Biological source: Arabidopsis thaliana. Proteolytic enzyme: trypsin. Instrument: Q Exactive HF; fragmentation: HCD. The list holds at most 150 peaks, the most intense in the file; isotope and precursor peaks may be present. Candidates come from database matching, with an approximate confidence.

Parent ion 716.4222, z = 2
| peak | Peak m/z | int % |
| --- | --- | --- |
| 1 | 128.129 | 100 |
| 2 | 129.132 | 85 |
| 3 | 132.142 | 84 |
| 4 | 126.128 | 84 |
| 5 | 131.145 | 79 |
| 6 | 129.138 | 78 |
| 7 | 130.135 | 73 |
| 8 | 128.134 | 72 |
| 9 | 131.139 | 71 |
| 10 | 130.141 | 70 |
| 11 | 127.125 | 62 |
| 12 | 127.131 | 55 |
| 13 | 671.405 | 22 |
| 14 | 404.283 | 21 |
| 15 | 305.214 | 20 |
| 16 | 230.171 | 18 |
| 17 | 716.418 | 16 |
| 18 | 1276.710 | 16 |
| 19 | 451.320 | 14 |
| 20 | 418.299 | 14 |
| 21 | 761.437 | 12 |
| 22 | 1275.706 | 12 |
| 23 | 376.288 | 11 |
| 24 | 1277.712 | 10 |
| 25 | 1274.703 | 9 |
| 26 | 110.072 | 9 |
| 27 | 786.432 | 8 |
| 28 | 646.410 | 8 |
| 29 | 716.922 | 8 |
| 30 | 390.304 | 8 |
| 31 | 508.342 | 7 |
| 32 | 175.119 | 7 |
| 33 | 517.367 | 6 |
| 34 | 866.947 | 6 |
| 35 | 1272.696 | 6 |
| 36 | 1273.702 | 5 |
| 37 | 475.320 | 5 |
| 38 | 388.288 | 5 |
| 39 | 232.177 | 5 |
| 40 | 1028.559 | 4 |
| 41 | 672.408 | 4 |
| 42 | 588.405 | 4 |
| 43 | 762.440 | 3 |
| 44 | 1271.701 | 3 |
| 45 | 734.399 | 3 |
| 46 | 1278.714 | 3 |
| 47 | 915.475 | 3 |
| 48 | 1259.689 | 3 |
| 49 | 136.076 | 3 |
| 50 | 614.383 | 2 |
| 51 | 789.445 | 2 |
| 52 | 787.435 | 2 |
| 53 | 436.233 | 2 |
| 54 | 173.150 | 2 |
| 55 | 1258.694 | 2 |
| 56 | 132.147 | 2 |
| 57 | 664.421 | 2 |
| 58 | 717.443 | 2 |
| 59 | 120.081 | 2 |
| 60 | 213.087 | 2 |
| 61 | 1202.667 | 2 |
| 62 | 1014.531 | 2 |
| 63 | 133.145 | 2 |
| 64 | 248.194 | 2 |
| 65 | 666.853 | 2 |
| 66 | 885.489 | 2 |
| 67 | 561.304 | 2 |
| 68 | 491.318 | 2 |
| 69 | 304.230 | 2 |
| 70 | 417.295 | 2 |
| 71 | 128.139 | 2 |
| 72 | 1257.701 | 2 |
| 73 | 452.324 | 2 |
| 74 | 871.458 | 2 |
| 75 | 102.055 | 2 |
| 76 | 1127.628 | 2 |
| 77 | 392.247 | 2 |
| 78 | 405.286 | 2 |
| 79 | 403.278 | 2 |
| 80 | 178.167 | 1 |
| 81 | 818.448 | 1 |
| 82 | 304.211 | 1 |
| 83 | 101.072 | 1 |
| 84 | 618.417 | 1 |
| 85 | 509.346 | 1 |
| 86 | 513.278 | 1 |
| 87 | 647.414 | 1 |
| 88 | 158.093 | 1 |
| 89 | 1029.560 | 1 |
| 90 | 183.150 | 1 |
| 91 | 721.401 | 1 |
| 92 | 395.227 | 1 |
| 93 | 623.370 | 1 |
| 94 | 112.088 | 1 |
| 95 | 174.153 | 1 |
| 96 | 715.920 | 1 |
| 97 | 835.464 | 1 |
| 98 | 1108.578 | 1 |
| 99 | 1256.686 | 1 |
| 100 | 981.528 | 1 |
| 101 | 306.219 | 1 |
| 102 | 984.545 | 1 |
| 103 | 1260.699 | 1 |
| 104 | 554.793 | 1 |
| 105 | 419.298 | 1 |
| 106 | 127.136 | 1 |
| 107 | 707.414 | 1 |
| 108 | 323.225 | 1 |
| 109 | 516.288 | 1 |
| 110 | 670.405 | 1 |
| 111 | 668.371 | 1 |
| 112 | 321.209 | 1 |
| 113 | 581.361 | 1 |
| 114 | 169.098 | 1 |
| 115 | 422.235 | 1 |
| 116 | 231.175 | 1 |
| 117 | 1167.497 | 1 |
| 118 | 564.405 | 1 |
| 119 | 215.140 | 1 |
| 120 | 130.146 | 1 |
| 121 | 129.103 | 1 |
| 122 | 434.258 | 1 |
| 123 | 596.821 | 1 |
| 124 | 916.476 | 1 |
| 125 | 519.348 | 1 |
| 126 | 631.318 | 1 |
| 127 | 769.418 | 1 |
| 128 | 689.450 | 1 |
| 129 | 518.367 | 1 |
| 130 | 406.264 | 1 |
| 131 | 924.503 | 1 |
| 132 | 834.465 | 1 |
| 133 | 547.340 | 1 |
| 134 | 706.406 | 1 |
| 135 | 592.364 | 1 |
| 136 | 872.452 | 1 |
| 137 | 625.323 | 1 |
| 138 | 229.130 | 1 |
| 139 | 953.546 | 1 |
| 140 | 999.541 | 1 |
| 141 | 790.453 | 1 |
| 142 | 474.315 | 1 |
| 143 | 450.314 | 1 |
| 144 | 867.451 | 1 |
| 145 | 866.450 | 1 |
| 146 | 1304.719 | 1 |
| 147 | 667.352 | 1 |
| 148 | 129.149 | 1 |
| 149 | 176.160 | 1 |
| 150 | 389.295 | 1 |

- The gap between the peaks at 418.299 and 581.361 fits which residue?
  Subtraction gives 163.062, which matches the residue mass of tyrosine (Y) (163.063).

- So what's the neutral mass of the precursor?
  A neutral mass of 1430.830 Da follows from (m/z − 1.00728) × 2.

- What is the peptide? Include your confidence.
  (tmtpro)-LYVEDGK(tmtpro)
How sure: fairly confident, 90%

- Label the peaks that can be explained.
  y1 at 451.32, y2 at 508.34, y3 at 623.37, b1 at 418.30, b2 at 581.36, b5 at 924.50, b6 at 981.53, y2-NH3 at 491.32, y4-H2O at 734.40, a1 at 390.30, precursor-H2O^2 at 707.41, precursor^2 at 716.42, E immonium at 102.06, Y immonium at 136.08, tag ion at 305.21, reporter ion at 126.13, reporter ion at 127.13, reporter ion at 127.13, reporter ion at 127.14, reporter ion at 128.13, reporter ion at 128.13, reporter ion at 128.14, reporter ion at 129.13, reporter ion at 129.14, reporter ion at 130.14, reporter ion at 130.14, reporter ion at 130.15, reporter ion at 131.14, reporter ion at 131.15, reporter ion at 132.14, reporter ion at 132.15, reporter ion at 133.15, tag ion M+1 at 306.22, b1 M+1 at 419.30, y1 M+1 at 452.32, y2 M+1 at 509.35, precursor^2 M+1 at 716.92